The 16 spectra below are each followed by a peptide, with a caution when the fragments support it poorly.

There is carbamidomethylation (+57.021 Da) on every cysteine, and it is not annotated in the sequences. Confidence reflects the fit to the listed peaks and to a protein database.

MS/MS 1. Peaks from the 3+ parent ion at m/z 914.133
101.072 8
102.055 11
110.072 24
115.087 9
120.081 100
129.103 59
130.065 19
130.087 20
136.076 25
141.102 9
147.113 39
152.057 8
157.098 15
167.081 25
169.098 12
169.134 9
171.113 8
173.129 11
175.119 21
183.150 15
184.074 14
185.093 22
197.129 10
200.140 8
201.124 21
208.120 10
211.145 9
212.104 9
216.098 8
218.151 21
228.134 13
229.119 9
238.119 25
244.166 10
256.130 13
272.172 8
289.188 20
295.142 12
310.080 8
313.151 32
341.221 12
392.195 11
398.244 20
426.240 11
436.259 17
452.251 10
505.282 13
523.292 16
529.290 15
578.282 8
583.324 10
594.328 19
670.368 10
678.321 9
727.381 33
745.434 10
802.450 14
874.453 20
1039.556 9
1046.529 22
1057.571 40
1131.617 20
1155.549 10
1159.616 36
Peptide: TSAFRDPLSALPSAGLPSAGPFS[Phospho]ATLK selected as M+1 (moderate) / TSAFRDPLSALPSAGLPSAGPFSAT[Phospho]LK selected as M+1 (very low)
Observed mass: 2739.377 Da (M+1 peak)
Fragment ions for the first candidate: imm(F) 120.081, y1-H2O+ 129.103, y1-NH3+ 130.087, y1+ 147.113, int(SAG) 216.098, int(PSA-H2O) 238.119, int(PSA) 256.130, int(PSAG) 313.151, int(PSAGLP) 523.292, y11-H3PO4++ 529.290, y11++ 578.282, b6+ 678.321, b15-H2O++ 727.381, y7-H3PO4+ 745.434, y8-H3PO4+ 802.450, b10+ 1046.529, y11-H3PO4+ 1057.571, a11+ 1131.617, y11+ 1155.549, b11+ 1159.616

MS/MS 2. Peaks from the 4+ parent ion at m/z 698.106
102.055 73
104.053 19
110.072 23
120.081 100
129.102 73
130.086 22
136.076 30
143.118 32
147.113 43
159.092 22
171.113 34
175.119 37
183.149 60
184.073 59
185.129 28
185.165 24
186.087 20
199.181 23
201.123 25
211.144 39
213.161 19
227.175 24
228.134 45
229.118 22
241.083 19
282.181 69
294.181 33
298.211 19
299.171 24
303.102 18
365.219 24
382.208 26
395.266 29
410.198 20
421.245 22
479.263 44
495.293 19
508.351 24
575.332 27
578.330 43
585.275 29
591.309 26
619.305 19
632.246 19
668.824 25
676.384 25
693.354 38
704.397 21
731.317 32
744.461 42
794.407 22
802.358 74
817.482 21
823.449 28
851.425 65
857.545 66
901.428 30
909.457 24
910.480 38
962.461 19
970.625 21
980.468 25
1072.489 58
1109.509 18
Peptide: DSGEKDVAVGNPIAILVEEGTDVNAFK selected as M+2 (very high)
Elemental formula: C121H195N31O44
Monoisotopic mass: 2786.3974 Da
Observed mass: 2788.395 Da (M+2 peak)
Fragment ions: imm(E) 102.055, imm(F) 120.081, y1-H2O+ 129.102, y1-NH3+ 130.086, y1+ 147.113, int(AVG) 228.134, int(PIA) 282.181, y2+ 294.181, int(IAI) 298.211, y3+ 365.219, int(GNPI) 382.208, int(PIAI) 395.266, y4+ 479.263, int(PIAIL) 508.351, y5+ 578.330, b12++ 585.275, b6+ 632.246, b14-NH3++ 668.824, y6+ 693.354, b7+ 731.317, y7+ 794.407, b8+ 802.358, y8+ 851.425, b9+ 901.428, y9-H2O+ 962.461, y9+ 980.468, b11+ 1072.489, y10+ 1109.509

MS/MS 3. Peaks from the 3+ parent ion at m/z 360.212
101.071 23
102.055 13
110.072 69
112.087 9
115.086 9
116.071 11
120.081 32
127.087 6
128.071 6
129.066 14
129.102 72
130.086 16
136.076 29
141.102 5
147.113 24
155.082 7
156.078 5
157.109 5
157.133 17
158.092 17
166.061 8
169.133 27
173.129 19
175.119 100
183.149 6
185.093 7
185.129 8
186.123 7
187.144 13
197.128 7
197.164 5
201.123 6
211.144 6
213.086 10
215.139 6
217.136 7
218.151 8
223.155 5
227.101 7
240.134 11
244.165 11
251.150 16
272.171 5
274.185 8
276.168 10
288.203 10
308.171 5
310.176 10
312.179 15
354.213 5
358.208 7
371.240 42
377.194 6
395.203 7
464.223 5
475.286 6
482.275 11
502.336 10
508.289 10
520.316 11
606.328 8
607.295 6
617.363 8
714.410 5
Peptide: LHGSLAQPVR selected as M+1 (very high)
Elemental formula: C47H80N16O13
Monoisotopic mass: 1076.6091 Da
Observed mass: 1077.614 Da (M+1 peak)
Fragment ions: imm(Q) 101.071, imm(H) 110.072, imm(R-NH3) 112.087, y1-H2O+ 157.109, y1-NH3+ 158.092, y1+ 175.119, y3++ 186.123, a2+ 223.155, b2+ 251.150, y2+ 274.185, b3+ 308.171, y3-NH3+ 354.213, y3+ 371.240, b4-H2O+ 377.194, b4+ 395.203, y4-NH3+ 482.275, b5+ 508.289

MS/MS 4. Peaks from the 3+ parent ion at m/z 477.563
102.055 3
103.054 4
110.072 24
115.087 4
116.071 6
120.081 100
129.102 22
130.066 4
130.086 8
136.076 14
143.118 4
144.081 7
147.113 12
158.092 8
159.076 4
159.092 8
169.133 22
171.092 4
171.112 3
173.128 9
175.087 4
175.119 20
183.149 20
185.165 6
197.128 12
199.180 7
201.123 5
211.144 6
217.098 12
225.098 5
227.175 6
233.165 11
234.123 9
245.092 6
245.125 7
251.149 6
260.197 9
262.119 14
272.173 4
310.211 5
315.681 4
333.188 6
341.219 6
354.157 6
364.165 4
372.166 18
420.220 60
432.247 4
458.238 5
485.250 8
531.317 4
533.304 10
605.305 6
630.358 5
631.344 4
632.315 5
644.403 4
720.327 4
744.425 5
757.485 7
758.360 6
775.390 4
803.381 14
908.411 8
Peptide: FNFLSTDFSHSK selected as M+1 (high)
Elemental formula: C66H92N16O20
Monoisotopic mass: 1428.6674 Da
Observed mass: 1429.667 Da (M+1 peak)
Fragment ions: imm(H) 110.072, imm(F) 120.081, y1-H2O+ 129.102, y1-NH3+ 130.086, y1+ 147.113, a2+ 234.123, b2-NH3+ 245.092, b2+ 262.119, int(FSH-H2O) 354.157, int(FSH) 372.166, y4+ 458.238, y5+ 605.305, y6+ 720.327, y8+ 908.411

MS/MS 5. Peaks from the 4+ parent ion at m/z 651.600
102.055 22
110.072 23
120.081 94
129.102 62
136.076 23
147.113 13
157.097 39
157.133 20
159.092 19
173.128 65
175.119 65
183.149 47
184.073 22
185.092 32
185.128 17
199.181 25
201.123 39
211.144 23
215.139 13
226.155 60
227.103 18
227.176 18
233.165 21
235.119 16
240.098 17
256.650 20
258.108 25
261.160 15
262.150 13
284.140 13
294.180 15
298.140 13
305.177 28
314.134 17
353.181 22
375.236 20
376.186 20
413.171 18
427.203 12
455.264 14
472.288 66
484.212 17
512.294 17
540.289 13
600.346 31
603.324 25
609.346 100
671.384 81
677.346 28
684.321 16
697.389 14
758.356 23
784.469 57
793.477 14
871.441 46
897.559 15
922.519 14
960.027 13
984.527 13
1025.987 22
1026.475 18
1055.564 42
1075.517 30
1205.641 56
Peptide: SPEADAIFLDLPKPWEALPHLSR selected as M+1 (very high)
Elemental formula: C121H184N30O34
Monoisotopic mass: 2601.3591 Da
Observed mass: 2602.371 Da (M+1 peak)
Fragment ions: imm(E) 102.055, imm(H) 110.072, imm(F) 120.081, a2+ 157.097, imm(W) 159.092, y1+ 175.119, b2+ 185.092, y4++ 256.650, int(ADA) 258.108, y2+ 262.150, int(PEA) 298.140, y5++ 305.177, b3+ 314.134, y3+ 375.236, int(FLD) 376.186, y4+ 512.294, y10++ 603.324, y5+ 609.346, b7+ 684.321, y7+ 793.477, y8+ 922.519, y16++ 960.027, y10+ 1205.641

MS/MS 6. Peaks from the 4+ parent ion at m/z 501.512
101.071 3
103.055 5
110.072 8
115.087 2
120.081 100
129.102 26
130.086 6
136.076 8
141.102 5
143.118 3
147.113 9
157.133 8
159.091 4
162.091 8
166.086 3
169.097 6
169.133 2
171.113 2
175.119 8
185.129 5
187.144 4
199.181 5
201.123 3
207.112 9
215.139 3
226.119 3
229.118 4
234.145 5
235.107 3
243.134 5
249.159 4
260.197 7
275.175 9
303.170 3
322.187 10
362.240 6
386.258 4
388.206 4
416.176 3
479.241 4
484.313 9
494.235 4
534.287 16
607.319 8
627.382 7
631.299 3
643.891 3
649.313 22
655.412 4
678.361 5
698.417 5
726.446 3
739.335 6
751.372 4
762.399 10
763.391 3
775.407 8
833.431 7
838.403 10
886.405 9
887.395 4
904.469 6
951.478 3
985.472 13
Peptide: FSQSHLDAVLAALDGDKSK selected as M+1 (very high)
Elemental formula: C87H140N24O30
Monoisotopic mass: 2001.0167 Da
Observed mass: 2002.019 Da (M+1 peak)
Fragment ions: imm(Q) 101.071, imm(H) 110.072, imm(F) 120.081, y1-H2O+ 129.102, y1-NH3+ 130.086, int(AV-CO) 143.118, y1+ 147.113, int(LA-CO) 157.133, int(AV) 171.113, int(LA) 185.129, int(LD-CO) 201.123, a2+ 207.112, int(LD) 229.118, y2+ 234.145, b2+ 235.107, y3+ 362.240, int(DGDK) 416.176, y5+ 534.287, y6-H2O+ 631.299, y6+ 649.313, y7+ 762.399, b15++ 763.391, y8+ 833.431, b8+ 886.405, y9+ 904.469, b9+ 985.472

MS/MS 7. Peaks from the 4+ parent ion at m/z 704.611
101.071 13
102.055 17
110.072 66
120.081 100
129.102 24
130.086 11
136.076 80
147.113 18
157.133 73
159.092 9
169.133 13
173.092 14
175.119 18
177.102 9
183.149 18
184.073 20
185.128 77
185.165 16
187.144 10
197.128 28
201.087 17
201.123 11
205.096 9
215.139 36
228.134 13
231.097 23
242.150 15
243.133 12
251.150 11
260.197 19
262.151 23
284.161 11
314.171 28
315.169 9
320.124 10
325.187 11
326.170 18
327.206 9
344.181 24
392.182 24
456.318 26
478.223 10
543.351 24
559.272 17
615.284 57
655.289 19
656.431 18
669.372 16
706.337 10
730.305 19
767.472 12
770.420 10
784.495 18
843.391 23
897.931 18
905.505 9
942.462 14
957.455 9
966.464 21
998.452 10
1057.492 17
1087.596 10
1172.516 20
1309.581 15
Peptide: LAEITELIHTASLLHDDVIDHSESR selected as M+1 (very high)
Elemental formula: C121H196N34O43
Monoisotopic mass: 2813.4196 Da
Observed mass: 2814.415 Da (M+1 peak)
Fragment ions: imm(E) 102.055, imm(H) 110.072, a2+ 157.133, y1+ 175.119, b2+ 185.128, y2+ 262.151, b3+ 314.171, int(EIT-H2O) 326.170, int(EIT) 344.181, y4+ 478.223, y5+ 615.284, y11++ 655.289, y6+ 730.305, b7+ 770.420, y7+ 843.391, y16++ 897.931, y8+ 942.462, y17-H2O++ 957.455, y17++ 966.464, y9+ 1057.492, y10+ 1172.516, y11+ 1309.581

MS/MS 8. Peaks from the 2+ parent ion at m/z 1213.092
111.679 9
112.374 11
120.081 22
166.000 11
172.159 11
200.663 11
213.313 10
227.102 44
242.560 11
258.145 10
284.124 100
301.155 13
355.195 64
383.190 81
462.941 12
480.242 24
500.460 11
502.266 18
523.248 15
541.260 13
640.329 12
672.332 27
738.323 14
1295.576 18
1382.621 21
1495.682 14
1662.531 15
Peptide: SAVPEGVFAAISGLANAMEEDFAK selected as M+1 (high)
Elemental formula: C107H166N26O36S
Monoisotopic mass: 2423.1679 Da
Observed mass: 2424.169 Da (M+1 peak)
Fragment ions: imm(F) 120.081, b3+ 258.145, int(PEG) 284.124, b4+ 355.195, int(VPEG) 383.190, y4+ 480.242, b6-H2O+ 523.248, b6+ 541.260, b7+ 640.329, y6+ 738.323, y12+ 1295.576, y13+ 1382.621, y14+ 1495.682

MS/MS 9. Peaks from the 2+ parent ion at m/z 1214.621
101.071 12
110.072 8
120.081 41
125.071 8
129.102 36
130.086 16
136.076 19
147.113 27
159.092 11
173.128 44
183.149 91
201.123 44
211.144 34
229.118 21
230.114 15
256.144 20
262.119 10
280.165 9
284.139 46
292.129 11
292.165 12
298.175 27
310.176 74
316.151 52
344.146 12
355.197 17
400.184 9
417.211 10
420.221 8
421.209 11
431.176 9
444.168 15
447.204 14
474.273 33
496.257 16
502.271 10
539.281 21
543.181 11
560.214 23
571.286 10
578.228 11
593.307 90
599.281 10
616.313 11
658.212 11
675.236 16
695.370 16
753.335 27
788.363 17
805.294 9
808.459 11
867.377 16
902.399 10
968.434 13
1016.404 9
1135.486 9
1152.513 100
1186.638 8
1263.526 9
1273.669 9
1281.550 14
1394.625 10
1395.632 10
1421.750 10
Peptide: SIDLDSDFIFSHIQLGVTQYK selected as M+2 (high)
Elemental formula: C111H168N26O35
Monoisotopic mass: 2425.2165 Da
Observed mass: 2427.227 Da (M+2 peak)
Fragment ions: imm(Q) 101.071, imm(H) 110.072, imm(F) 120.081, y1-H2O+ 129.102, y1-NH3+ 130.086, imm(Y) 136.076, y1+ 147.113, a2+ 173.128, b2+ 201.123, y2-H2O+ 292.165, y2+ 310.176, b3+ 316.151, int(DLD) 344.146, y3-H2O+ 420.221, y3-NH3+ 421.209, int(DLDS) 431.176, y4+ 539.281, y6+ 695.370, y7+ 808.459, y10+ 1186.638, y11+ 1273.669

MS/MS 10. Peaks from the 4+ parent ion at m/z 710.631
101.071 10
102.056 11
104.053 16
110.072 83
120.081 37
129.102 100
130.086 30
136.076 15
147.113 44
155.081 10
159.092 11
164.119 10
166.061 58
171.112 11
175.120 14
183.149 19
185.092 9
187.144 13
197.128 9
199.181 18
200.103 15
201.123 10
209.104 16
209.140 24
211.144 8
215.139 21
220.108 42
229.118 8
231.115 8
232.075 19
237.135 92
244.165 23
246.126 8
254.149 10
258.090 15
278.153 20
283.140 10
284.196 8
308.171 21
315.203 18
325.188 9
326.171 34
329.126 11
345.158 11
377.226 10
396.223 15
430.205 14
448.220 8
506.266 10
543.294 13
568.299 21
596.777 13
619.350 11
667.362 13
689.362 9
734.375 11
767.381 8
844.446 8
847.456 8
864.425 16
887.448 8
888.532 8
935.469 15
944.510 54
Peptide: VHACLYFIRPTGHTLKPLDIEVMK selected as M+1 (high)
Elemental formula: C130H208N34O33S2
Monoisotopic mass: 2837.5084 Da
Observed mass: 2838.495 Da (M+1 peak)
Fragment ions: imm(E) 102.056, imm(M) 104.053, imm(H) 110.072, imm(F) 120.081, y1-H2O+ 129.102, y1-NH3+ 130.086, imm(Y) 136.076, y1+ 147.113, a2+ 209.140, b2+ 237.135, y2+ 278.153, b3+ 308.171, int(PLD) 326.171, int(ACL) 345.158, y3+ 377.226, y4+ 506.266, int(PLDIE) 568.299, y5+ 619.350, int(PLDIEV) 667.362, y6+ 734.375, y21+++ 844.446, y7+ 847.456, y8+ 944.510

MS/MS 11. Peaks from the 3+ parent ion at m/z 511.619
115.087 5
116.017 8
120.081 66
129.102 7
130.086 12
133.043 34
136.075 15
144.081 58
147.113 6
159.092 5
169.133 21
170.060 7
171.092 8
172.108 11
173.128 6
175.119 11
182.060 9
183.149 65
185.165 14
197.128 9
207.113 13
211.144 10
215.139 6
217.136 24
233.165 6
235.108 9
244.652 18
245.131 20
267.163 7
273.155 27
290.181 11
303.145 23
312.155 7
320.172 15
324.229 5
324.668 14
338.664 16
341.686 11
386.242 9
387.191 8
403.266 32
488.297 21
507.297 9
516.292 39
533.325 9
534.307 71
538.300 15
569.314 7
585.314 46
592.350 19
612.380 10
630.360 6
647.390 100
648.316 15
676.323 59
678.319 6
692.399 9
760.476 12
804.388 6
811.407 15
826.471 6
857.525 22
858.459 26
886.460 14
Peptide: YRPVCPIIMITR[Methyl] (high)
Elemental formula: C69H117N19O16S2
Monoisotopic mass: 1531.8367 Da
Observed mass: 1531.835 Da
Fragment ions: imm(C(cam)) 133.043, imm(Y) 136.075, int(PV-CO) 169.133, y1-NH3+ 172.108, int(PI-CO) 183.149, int(PV) 197.128, int(PI) 211.144, int(IT) 215.139, int(IM-CO) 217.136, int(IM) 245.131, y2-NH3+ 273.155, y2+ 290.181, b2-NH3+ 303.145, b2+ 320.172, int(PII) 324.229, b5++ 338.664, y3-NH3+ 386.242, b6++ 387.191, y3+ 403.266, a4+ 488.297, b4+ 516.292, y4+ 534.307, y5-NH3+ 630.360, y5+ 647.390, b5+ 676.323, y6+ 760.476, y7+ 857.525, a7+ 858.459, b7+ 886.460

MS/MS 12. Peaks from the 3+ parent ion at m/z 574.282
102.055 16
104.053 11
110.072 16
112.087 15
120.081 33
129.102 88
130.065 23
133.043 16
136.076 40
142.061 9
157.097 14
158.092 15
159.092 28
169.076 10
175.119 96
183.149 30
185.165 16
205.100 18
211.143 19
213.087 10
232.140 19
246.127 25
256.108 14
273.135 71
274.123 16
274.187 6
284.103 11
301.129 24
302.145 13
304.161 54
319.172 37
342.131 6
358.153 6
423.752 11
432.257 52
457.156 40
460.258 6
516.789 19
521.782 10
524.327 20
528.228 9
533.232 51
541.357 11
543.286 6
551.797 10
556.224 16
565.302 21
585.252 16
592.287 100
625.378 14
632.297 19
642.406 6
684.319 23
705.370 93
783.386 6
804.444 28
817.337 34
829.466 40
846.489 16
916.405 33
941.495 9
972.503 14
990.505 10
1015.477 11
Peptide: TMKPDEDVVICLSGR selected as M+1 (very high)
Elemental formula: C71H122N20O25S2
Monoisotopic mass: 1718.8331 Da
Observed mass: 1719.824 Da (M+1 peak)
Fragment ions: imm(E) 102.055, imm(M) 104.053, imm(R-NH3) 112.087, imm(C(cam)) 133.043, y1-NH3+ 158.092, y1+ 175.119, a2+ 205.100, y2+ 232.140, y3-NH3+ 302.145, y3+ 319.172, int(PDE) 342.131, y4+ 432.257, int(PDED) 457.156, int(PDEDV) 556.224, y5+ 592.287, y6+ 705.370, y7+ 804.444, b7+ 817.337, b8+ 916.405, b9+ 1015.477

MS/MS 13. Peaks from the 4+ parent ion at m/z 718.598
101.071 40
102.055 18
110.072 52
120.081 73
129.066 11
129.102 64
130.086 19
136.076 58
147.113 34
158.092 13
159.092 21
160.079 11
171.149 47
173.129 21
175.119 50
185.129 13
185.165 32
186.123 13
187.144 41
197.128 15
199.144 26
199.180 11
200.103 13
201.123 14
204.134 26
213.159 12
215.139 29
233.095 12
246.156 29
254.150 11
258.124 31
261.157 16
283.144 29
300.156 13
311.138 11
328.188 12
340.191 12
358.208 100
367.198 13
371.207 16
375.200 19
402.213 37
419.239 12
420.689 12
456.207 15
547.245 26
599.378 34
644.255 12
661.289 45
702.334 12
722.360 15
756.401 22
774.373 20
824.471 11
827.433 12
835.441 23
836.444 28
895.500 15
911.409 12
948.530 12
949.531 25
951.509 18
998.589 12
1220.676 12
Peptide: VVELDQNKWEEHFAQLEINGDEAR selected as M+2 (low) / VVELDQN[Deamidated]KWEEHFAQLEINGDEAR selected as M+1 (very low) / VVELDQNKWEEHFAQ[Deamidated]LEINGDEAR selected as M+1 (very low) / VVELDQ[Deamidated]NKWEEHFAQLEINGDEAR selected as M+1 (very low)
Observed mass: 2870.363 Da (M+2 peak)
Fragment ions for the first candidate: imm(Q) 101.071, imm(E) 102.055, imm(H) 110.072, imm(F) 120.081, y1-NH3+ 158.092, imm(W) 159.092, a2+ 171.149, y1+ 175.119, b2+ 199.144, y2+ 246.156, b3+ 328.188, y3+ 375.200, y5+ 547.245, y6+ 661.289, y7+ 774.373

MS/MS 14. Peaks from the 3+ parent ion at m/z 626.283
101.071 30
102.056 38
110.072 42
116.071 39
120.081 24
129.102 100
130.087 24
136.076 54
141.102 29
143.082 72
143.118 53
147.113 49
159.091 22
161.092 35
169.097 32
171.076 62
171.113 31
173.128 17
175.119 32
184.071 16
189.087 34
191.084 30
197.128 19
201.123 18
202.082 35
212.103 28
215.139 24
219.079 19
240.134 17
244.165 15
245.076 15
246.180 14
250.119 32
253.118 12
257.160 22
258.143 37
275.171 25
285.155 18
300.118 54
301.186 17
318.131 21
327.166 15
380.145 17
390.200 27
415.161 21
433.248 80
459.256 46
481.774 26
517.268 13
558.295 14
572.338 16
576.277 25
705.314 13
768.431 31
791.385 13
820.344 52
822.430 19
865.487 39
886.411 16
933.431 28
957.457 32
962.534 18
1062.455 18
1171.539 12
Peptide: no confident match
Observed mass: 1875.827 Da

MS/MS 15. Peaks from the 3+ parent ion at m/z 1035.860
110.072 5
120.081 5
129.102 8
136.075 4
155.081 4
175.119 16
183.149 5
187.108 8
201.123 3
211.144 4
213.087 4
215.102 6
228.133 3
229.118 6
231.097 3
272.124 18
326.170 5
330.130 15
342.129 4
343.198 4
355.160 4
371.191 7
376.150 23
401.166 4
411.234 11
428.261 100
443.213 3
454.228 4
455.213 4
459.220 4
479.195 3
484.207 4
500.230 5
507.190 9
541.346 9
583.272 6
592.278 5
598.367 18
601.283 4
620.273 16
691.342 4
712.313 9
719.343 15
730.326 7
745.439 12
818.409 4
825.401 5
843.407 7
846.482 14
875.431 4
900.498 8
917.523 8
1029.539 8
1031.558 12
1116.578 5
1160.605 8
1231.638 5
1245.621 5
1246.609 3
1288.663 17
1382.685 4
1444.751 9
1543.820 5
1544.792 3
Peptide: GDVVETEIPYDMLVVGVGAENATFGIPGVR selected as M+1 (very high)
Elemental formula: C138H218N34O45S
Monoisotopic mass: 3103.5536 Da
Observed mass: 3104.558 Da (M+1 peak)
Fragment ions: imm(F) 120.081, imm(Y) 136.075, int(PG) 155.081, y1+ 175.119, int(IP-CO) 183.149, int(DV-CO) 187.108, int(VE-CO) 201.123, int(IP) 211.144, int(ET-H2O) 213.087, int(DV) 215.102, int(VGA) 228.133, int(VE) 229.118, int(ET) 231.097, b3+ 272.124, a4+ 343.198, b4+ 371.191, int(PYD) 376.150, y4-NH3+ 411.234, y4+ 428.261, int(DVVE) 443.213, b5+ 500.230, int(PYDM) 507.190, y5+ 541.346, b6-H2O+ 583.272, y6+ 598.367, b6+ 601.283, int(PYDML) 620.273, b7-H2O+ 712.313, int(PYDMLV) 719.343, b7+ 730.326, y7+ 745.439, b8-H2O+ 825.401, b8+ 843.407, y8+ 846.482, y9-NH3+ 900.498, y9+ 917.523, y10+ 1031.558, y11+ 1160.605, y12+ 1231.638, y13+ 1288.663, y15+ 1444.751, y16+ 1543.820

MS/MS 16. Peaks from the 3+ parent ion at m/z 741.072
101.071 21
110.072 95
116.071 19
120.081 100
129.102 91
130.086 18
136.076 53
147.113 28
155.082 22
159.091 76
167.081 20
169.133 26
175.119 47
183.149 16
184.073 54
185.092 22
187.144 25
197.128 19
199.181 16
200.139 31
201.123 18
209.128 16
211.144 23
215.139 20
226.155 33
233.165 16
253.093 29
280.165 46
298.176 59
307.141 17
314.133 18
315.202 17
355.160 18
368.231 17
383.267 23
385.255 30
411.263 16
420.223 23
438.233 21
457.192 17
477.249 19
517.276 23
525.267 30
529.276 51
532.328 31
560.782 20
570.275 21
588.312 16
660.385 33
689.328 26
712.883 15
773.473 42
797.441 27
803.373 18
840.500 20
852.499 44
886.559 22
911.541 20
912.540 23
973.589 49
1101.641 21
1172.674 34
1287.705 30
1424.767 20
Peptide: no peptide assigned
Observed mass: 2220.194 Da

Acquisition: The specimen is from Neurospora crassa. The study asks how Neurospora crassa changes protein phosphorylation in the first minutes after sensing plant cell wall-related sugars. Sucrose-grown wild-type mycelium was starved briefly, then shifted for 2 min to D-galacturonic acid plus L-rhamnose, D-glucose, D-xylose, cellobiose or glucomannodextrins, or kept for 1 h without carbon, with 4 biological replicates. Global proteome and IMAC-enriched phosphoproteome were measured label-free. Proteins were subjected to digestion with trypsin. Instrument of acquisition: Q Exactive.